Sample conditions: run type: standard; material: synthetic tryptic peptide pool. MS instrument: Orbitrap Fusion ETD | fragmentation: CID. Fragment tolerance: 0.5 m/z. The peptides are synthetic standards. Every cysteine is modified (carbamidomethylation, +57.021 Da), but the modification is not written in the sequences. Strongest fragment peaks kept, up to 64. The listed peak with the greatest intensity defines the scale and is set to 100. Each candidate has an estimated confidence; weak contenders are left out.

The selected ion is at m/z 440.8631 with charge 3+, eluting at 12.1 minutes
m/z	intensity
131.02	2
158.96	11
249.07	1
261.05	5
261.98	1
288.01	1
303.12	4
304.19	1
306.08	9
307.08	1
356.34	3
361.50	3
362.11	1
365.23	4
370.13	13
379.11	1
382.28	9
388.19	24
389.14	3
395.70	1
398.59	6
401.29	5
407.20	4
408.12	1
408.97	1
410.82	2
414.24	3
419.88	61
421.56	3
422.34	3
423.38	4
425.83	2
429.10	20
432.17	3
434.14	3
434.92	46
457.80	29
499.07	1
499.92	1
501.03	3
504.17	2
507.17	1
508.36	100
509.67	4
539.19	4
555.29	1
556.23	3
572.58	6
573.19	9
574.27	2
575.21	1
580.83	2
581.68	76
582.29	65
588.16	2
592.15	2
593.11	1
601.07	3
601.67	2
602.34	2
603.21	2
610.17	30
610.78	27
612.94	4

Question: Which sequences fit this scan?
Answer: TGFTGQHCEQR [0.99]

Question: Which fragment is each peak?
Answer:
- 158.96: b2
- 303.12: y2
- 306.08: b3
- 388.19: y9^3+
- 407.20: b4
- 408.12: b4 iso1
- 414.24: y3-H2O
- 429.10: y6^2+
- 432.17: y3
- 434.92: precursor-H2O^3+
- 457.80: y7^2+
- 508.36: y8^2+
- 509.67: b9^2+
- 581.68: y9^2+
- 610.17: y10^2+

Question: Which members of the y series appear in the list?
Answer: y2, y3, y6, y7, y8, y9 and y10.

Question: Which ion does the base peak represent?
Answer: At m/z 508.36 the ion is y8^2+, which denotes the last 8 residues (TGQHCEQR), charge 2+.

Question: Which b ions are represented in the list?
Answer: b2, b3, b4 and b9.

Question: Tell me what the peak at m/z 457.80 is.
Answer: You are looking at y7^2+ at m/z 457.80, which corresponds to the last 7 residues (GQHCEQR), charge 2+.